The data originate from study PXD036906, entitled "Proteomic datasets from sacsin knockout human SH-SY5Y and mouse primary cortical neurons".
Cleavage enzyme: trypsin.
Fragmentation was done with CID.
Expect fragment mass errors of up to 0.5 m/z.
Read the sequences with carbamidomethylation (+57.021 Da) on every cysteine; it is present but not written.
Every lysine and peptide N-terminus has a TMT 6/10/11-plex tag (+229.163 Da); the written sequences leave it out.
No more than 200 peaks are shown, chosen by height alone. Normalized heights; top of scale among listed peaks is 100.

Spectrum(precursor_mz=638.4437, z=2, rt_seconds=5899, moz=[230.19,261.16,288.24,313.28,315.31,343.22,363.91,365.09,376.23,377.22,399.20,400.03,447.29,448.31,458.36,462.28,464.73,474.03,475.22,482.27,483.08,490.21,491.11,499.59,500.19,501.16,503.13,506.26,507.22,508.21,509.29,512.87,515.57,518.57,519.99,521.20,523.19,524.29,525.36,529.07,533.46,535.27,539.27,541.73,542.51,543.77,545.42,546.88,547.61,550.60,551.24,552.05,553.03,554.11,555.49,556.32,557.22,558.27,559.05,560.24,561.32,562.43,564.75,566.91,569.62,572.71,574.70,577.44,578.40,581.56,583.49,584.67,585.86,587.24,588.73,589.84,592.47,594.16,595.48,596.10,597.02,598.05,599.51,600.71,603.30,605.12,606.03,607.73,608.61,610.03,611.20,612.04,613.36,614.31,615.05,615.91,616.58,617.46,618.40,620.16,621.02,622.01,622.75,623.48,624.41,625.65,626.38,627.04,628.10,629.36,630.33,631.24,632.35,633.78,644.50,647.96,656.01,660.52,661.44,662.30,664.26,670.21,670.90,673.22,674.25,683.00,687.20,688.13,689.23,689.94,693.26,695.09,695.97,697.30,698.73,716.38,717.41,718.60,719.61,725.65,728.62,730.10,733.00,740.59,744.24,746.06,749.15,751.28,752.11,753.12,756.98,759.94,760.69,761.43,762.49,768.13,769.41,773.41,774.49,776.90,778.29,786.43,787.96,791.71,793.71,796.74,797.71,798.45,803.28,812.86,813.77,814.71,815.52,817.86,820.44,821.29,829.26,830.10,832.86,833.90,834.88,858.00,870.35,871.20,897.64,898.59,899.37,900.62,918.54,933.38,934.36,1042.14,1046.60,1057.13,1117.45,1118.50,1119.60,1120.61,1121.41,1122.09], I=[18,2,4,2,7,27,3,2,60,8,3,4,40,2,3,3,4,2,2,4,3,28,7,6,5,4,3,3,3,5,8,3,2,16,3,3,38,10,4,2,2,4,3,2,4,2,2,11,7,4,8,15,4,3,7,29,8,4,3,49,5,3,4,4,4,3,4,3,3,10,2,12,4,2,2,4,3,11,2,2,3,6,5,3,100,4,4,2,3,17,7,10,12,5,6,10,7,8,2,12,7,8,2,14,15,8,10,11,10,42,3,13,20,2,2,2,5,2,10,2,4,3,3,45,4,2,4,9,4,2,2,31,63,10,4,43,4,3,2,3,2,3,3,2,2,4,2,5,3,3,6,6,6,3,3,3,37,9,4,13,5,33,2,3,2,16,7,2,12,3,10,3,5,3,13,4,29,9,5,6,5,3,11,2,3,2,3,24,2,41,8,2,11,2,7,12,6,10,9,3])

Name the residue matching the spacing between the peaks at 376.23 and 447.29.
Measured gap 71.06 versus residue mass 71.04: a match to alanine (A).

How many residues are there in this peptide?
Residue count: 7.

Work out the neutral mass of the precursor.
The calculation (m/z − 1.00728) × 2 returns 1274.873 Da.

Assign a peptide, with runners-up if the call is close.
LFLILAK - confident

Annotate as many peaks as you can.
[(343.22, "b1"), (376.23, "y1"), (377.22, "y1 M+1"), (447.29, "y2"), (448.31, "y2 M+1"), (490.21, "b2"), (491.11, "b2 M+1"), (560.24, "y3"), (561.32, "y3 M+1"), (603.30, "b3"), (629.36, "parent-H2O^2"), (673.22, "y4"), (674.25, "y4 M+1"), (716.38, "b4"), (717.41, "b4 M+1"), (786.43, "y5"), (900.62, "b6"), (933.38, "y6"), (934.36, "y6 M+1")]

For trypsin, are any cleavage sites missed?
None were missed.